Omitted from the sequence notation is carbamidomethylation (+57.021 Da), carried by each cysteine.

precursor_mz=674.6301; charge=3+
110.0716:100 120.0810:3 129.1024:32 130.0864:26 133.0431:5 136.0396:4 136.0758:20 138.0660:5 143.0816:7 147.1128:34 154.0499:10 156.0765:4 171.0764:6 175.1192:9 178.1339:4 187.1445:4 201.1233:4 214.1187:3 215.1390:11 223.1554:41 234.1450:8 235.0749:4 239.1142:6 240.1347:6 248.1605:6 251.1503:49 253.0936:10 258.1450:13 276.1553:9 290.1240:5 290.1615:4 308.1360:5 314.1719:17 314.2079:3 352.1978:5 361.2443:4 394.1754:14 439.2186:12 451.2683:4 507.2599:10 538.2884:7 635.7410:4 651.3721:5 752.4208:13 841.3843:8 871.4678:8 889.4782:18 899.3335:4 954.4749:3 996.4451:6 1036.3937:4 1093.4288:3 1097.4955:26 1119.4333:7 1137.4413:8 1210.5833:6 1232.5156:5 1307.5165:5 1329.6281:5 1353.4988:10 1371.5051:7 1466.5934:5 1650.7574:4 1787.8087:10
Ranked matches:
1) SM[+15.9949]HDDSDDTLHTIVYEK [secure, 99%]
Modified residues: oxidation on M2 | Elemental formula: C84H128N22O34S | Explained intensity: 69% | Cleavages seen: 9 of 16 | Protein's organism: Spodoptera frugiperda | Neutral mass: 2020.868 Da | Residues the ladder does not order: S1-M2, D4-L10
Peak identities: 110.0716 = immonium H; 129.1024 = y1-H2O; 130.0864 = y1-NH3; 136.0758 = immonium Y; 147.1128 = y1; 171.0764 = b2-CH4SO; 187.1445 = internal-TL-CO; 215.1390 = internal-TL; 223.1554 = internal-LH-CO; 235.0749 = b2; 239.1142 = internal-HT; 251.1503 = internal-LH; 253.0936 = internal-HD; 258.1450 = y2-H2O; 276.1553 = y2; 308.1360 = b3-CH4SO; 314.2079 = internal-TIV; 352.1978 = internal-TLH; 439.2186 = y3; 451.2683 = internal-HTIV; 538.2884 = y4; 635.7410 = b11++; 651.3721 = y5; 752.4208 = y6; 871.4678 = y7-H2O; 889.4782 = y7; 1307.5165 = b12-CH4SO; 1353.4988 = b12-H2O; 1371.5051 = b12; 1466.5934 = b13-H2O; 1650.7574 = y14; 1787.8087 = y15

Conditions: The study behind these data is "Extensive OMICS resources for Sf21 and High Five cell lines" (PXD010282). Organisms in this study: Spodoptera frugiperda and Trichoplusia ni. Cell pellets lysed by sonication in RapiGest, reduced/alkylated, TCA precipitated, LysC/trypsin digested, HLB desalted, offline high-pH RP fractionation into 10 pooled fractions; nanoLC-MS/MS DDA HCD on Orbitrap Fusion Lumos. Sample conditions: strain: Sf21; material: cells; extract: tryptic peptides, high pH reversed-phase prefractionated; method: MaxQuant Andromeda peak list, HCD FTMS. Proteins were subjected to digestion with trypsin. Note that fragments of known charge are reported as if singly charged.